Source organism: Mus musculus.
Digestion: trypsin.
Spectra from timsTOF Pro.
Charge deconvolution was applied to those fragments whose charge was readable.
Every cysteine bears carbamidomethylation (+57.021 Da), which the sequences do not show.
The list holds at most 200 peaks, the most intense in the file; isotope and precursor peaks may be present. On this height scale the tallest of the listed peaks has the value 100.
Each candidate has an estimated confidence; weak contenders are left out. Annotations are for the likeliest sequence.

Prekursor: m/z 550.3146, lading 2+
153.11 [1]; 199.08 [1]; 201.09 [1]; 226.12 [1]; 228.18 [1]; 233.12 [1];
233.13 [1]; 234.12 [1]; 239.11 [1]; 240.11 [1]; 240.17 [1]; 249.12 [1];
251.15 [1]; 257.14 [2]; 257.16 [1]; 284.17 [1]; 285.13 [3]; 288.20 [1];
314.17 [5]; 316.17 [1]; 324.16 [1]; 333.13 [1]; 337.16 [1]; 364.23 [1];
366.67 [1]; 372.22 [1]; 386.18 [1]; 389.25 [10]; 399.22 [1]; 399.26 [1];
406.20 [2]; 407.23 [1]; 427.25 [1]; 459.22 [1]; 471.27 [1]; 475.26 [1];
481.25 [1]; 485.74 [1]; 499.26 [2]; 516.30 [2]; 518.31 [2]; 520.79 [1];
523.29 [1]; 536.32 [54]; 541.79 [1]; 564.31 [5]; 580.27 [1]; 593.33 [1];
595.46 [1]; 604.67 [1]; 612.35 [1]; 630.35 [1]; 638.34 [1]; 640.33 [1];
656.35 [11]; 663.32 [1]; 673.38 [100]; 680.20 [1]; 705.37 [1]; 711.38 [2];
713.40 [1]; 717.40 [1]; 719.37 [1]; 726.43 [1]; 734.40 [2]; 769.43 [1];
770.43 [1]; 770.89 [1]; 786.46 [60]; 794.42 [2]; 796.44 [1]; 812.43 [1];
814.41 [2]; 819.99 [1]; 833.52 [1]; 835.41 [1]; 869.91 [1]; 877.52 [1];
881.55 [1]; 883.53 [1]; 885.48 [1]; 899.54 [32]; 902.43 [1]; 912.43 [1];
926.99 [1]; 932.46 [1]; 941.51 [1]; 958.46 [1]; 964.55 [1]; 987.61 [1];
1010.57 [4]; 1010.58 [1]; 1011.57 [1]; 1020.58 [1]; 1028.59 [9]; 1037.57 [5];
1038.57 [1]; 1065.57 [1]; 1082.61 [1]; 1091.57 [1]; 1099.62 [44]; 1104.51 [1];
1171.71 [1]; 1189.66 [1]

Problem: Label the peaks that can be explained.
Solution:
- 288.20: y2
- 389.25: y3
- 536.32: y4
- 673.38: y5
- 786.46: y6
- 899.54: y7
- 1028.59: y8
- 201.09: b2
- 314.17: b3
- 427.25: b4
- 564.31: b5
- 711.38: b6
- 812.43: b7
- 372.22: y3-17
- 518.31: y4-18
- 656.35: y5-17
- 769.43: y6-17
- 1010.57: y8-18
- 794.42: b7-18
- 1099.62: precursor
- 251.15: int LH
- 257.14: int HF-28
- 285.13: int HF
- 364.23: int ILH
- 386.18: int HFT
- 499.26: int LHFT
- 1011.57: y8-18 M+1

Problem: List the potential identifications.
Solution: AEILHFTLR
Est. probability: 99%
Close rivals: none in contention

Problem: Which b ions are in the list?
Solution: b2, b3, b4, b5, b6 and b7.

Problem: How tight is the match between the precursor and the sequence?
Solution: The calculated m/z is 550.3166, so the error is -3.6 ppm.